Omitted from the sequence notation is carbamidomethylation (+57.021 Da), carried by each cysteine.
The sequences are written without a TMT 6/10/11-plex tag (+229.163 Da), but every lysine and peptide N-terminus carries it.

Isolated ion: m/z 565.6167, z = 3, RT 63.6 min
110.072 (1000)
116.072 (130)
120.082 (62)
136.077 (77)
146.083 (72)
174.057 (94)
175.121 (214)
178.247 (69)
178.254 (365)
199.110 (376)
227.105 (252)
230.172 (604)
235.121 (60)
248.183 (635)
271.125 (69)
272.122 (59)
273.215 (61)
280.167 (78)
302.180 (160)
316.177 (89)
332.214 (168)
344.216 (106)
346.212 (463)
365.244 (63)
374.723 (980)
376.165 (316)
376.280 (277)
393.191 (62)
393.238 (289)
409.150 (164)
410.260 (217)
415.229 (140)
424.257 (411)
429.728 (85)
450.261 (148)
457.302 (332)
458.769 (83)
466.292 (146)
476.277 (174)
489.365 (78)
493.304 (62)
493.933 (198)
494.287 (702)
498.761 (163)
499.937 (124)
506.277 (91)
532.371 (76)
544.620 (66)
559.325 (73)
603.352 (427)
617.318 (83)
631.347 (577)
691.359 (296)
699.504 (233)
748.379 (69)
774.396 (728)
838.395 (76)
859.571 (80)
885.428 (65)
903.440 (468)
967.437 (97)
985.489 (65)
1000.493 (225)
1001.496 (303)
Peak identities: immonium H 110.072 | immonium Y 136.077 | y1 175.121 | cleaved tag 230.172 | b3++ 316.177 | a1 365.244 | y2-NH3 376.165 | y2 393.191 | b1 393.238 | a2 466.292 | b2-H2O 476.277 | b2 494.287 | y3 506.277 | a3 603.352 | b3 631.347 | y5 691.359 | y6-CH4SO 774.396 | y6 838.395 | y7-CH4SO 903.440 | y7 967.437 | y8-CH4SO 1000.493
Candidate: YTHPEM[+15.9949]GQLW[+31.9898]R - 90%
Mods: oxidation on M6 and dioxidation on W10 | Formula: C72[13C]4H112N19[15N]O22S | Error: +11.6 ppm | Backbone bonds with an ion: 9 of 10 | Organism: Desulfitobacterium hafniense | Stretches of unproven order: G7-Q8

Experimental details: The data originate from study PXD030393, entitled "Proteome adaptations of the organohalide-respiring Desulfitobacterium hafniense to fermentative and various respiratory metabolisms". Organism of origin: Desulfitobacterium hafniense DCB-2. Sample conditions: strain: DCB-2; material: cells; extract: OFF-Gel peptide fraction; fraction: 09. Protease used: trypsin. Fragmentation was carried out by HCD, with Orbitrap Fusion Lumos as the instrument.